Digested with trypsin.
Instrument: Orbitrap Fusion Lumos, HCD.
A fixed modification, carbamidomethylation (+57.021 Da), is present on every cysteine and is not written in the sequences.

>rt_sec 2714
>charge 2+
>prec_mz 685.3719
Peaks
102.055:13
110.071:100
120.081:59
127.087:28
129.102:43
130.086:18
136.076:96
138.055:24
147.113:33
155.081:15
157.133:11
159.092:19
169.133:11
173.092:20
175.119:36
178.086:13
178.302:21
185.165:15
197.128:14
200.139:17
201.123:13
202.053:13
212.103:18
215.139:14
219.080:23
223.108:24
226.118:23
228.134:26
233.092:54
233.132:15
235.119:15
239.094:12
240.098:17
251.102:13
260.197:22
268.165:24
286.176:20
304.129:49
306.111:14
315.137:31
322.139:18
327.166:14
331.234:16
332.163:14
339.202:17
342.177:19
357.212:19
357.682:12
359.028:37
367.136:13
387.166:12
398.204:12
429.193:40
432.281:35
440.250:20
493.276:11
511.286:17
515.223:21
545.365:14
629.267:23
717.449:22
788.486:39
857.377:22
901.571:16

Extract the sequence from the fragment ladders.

Precursor m/z 685.3719, charge 2+, neutral mass 1368.729 Da.

y-ion ladder, read starting at the C-terminus, from H2O plus a proton (19.018):
y1 147.113: +128.095 = K
y2 260.197: +113.084 = L/I
y3 331.234: +71.037 = A
y4 432.281: +101.047 = T
y5 545.365: +113.084 = L/I
y7 717.449: +172.084 = a gap that could be A + T
y8 788.486: +71.037 = A
y9 901.571: +113.085 = L/I
Remaining mass between the last y ion and MH+: 468.17 = a gap, not read here

b ladder as read from the N-terminus, with a proton (1.007) as the base:
b2 251.102: +250.095 = a gap that could be S + Y
b3 322.139: +71.037 = A

From b 322.139, y 901.571 and the neutral mass: 147.03 = M(+15.99)

So far the sequence reads <250.095>AM(ox)LA<172.084>LTALK, with masses in place of the unread parts. L stands for leucine or isoleucine, which have the same mass.

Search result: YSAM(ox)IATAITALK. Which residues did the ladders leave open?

The gap of 250.095 is YS, calculated 250.095.
The gap of 172.084 is TA, calculated 172.085.
Calculated mass 1368.732 Da; observed 1368.729 Da.

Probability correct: 99%
Fragment assignments: 147.113 -> y1, 260.197 -> y2, 331.234 -> y3, 432.281 -> y4, 545.365 -> y5, 717.449 -> y7, 788.486 -> y8, 901.571 -> y9, 251.102 -> b2, 322.139 -> b3, 129.102 -> y1-H2O, 130.086 -> y1-NH3, 233.092 -> b2-H2O, 304.129 -> b3-H2O, 223.108 -> a2, 268.165 -> internal IAT-H2O, 286.176 -> internal IAT, 306.111 -> internal SAM(ox), 332.163 -> internal AM(ox)I, 357.212 -> internal IATA, 136.076 -> Y immonium